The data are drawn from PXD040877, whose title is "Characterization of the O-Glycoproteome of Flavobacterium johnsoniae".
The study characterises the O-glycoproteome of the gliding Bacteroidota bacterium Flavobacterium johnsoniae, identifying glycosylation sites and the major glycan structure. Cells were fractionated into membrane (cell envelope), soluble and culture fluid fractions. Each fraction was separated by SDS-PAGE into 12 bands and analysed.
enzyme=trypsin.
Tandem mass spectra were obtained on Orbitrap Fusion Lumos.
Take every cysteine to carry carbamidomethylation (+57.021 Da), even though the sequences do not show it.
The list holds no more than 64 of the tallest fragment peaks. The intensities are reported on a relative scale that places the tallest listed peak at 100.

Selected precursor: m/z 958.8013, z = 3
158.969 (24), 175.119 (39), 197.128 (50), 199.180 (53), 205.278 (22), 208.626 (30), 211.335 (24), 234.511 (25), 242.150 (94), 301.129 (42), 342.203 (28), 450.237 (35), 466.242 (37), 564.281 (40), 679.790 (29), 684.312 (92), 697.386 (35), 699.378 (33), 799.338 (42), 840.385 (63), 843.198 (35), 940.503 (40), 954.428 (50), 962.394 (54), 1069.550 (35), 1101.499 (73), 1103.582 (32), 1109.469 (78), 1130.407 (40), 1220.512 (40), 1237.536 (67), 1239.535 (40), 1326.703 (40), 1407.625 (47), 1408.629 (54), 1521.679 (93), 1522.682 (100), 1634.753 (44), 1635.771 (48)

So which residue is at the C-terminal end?
R, that is, arginine.

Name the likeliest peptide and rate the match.
AAVIDNLKDYHINGIQFYDW(diox)QYR (confidence 90%)

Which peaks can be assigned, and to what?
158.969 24 ?
175.119 39 y1
197.128 50 ?
199.180 53 ?
205.278 22 ?
208.626 30 ?
211.335 24 ?
234.511 25 ?
242.150 94 b3
301.129 42 internal YH
342.203 28 ?
450.237 35 ?
466.242 37 y3
564.281 40 ?
679.790 29 ?
684.312 92 y4
697.386 35 b7
699.378 33 ?
799.338 42 y5
840.385 63 ?
843.198 35 ?
940.503 40 b9
954.428 50 ?
962.394 54 y6
1069.550 35 ?
1101.499 73 ?
1103.582 32 b10
1109.469 78 y7
1130.407 40 ?
1220.512 40 y8-NH3
1237.536 67 y8
1239.535 40 ?
1326.703 40 ?
1407.625 47 y10
1408.629 54 y10 iso1
1521.679 93 y11
1522.682 100 y11 iso1
1634.753 44 y12
1635.771 48 ?

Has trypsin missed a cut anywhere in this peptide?
1, located after K8.